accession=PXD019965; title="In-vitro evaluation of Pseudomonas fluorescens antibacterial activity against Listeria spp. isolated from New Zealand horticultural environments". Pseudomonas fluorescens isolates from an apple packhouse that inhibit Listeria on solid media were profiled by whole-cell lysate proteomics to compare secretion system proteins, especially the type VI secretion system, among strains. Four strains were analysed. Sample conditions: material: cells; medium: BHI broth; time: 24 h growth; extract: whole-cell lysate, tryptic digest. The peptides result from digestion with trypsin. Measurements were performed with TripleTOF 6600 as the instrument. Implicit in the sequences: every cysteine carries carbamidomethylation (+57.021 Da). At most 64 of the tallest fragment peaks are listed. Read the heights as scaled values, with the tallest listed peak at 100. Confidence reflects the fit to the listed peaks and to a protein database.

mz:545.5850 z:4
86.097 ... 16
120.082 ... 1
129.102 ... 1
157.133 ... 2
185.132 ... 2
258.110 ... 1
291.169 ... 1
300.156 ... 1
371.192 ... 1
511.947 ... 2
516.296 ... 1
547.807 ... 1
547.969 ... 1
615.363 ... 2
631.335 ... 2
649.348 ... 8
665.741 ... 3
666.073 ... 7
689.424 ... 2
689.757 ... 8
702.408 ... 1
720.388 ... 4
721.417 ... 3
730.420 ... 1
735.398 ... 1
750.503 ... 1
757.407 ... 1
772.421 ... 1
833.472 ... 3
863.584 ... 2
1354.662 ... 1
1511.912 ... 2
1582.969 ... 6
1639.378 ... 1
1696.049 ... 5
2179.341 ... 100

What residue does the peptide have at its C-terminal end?
Residue: lysine (K).

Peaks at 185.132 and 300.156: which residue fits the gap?
That is a gap of 115.024, so it matches aspartate (D) (residue mass 115.027).

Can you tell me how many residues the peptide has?
Number of residues: 22.

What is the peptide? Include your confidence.
1) IADALLAAKRPLIIAGTSLGSK (confidence 0.99)

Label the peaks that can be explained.
86.097 imm(L/I)
129.102 y1-H2O
157.133 a2
185.132 b2
258.110 ADA internal
291.169 y3
300.156 b3
371.192 b4
631.335 y7-H2O
649.348 y7
665.741 y20 3+
666.073 y20 3+ isotope
689.424 y21 3+
720.388 y8
721.417 b8-H2O
833.472 y9
1511.912 y15
1582.969 y16
1696.049 y17

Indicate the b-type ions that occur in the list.
b2, b3 and b4.

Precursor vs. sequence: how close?
Computed m/z 545.5848, giving +0.4 ppm error.